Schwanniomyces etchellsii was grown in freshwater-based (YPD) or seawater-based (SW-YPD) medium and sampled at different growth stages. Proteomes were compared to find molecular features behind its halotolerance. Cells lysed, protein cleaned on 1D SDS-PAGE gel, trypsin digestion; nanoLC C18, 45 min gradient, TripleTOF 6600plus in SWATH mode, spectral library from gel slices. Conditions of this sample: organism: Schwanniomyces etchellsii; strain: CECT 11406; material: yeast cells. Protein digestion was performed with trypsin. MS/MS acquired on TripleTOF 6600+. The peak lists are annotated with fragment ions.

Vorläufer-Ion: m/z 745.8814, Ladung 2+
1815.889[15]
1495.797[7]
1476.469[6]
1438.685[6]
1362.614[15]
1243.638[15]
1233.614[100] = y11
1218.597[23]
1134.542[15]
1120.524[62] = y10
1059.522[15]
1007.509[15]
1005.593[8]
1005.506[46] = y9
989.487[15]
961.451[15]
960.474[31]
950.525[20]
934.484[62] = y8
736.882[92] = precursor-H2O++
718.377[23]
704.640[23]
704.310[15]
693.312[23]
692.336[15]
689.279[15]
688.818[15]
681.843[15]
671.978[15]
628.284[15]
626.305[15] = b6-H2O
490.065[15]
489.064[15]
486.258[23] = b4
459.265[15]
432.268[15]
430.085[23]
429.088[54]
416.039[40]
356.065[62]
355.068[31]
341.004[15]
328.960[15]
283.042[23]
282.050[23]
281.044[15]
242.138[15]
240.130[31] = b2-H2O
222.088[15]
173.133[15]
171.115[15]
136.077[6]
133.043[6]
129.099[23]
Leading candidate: EKLDASEIEEVTK (90%)
Modified residues: none | Calculated monoisotopic mass: 1489.7512 Da | Error: -2.0 ppm